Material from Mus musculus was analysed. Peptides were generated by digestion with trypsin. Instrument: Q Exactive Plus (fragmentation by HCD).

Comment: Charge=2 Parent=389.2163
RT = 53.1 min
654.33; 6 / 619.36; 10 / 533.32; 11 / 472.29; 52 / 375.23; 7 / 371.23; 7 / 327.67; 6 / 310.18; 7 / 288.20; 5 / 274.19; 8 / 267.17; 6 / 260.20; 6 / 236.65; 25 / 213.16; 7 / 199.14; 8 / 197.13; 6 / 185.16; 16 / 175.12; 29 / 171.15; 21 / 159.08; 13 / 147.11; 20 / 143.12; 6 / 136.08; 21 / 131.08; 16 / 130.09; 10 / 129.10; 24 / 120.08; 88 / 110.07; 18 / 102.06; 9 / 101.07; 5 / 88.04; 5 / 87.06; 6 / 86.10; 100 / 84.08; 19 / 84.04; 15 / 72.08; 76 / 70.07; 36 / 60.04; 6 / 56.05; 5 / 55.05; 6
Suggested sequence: SAFPLSR, probable
Mods: none
Formula: C35H56N10O10
Stretches of unproven order: S1-A2, L5-S6
Peak assignments:
654.33; 6 = unassigned / 619.36; 10 = y5 / 533.32; 11 = unassigned / 472.29; 52 = y4 / 375.23; 7 = y3 / 371.23; 7 = unassigned / 327.67; 6 = unassigned / 310.18; 7 = y5 2+ / 288.20; 5 = unassigned / 274.19; 8 = unassigned / 267.17; 6 = unassigned / 260.20; 6 = unassigned / 236.65; 25 = y4 2+ / 213.16; 7 = unassigned / 199.14; 8 = unassigned / 197.13; 6 = unassigned / 185.16; 16 = unassigned / 175.12; 29 = y1 / 171.15; 21 = unassigned / 159.08; 13 = b2 / 147.11; 20 = unassigned / 143.12; 6 = unassigned / 136.08; 21 = unassigned / 131.08; 16 = a2 / 130.09; 10 = unassigned / 129.10; 24 = unassigned / 120.08; 88 = imm. F / 110.07; 18 = unassigned / 102.06; 9 = unassigned / 101.07; 5 = unassigned / 88.04; 5 = unassigned / 87.06; 6 = unassigned / 86.10; 100 = imm. L/I / 84.08; 19 = unassigned / 84.04; 15 = unassigned / 72.08; 76 = unassigned / 70.07; 36 = imm. P / 60.04; 6 = a1 / 56.05; 5 = unassigned / 55.05; 6 = unassigned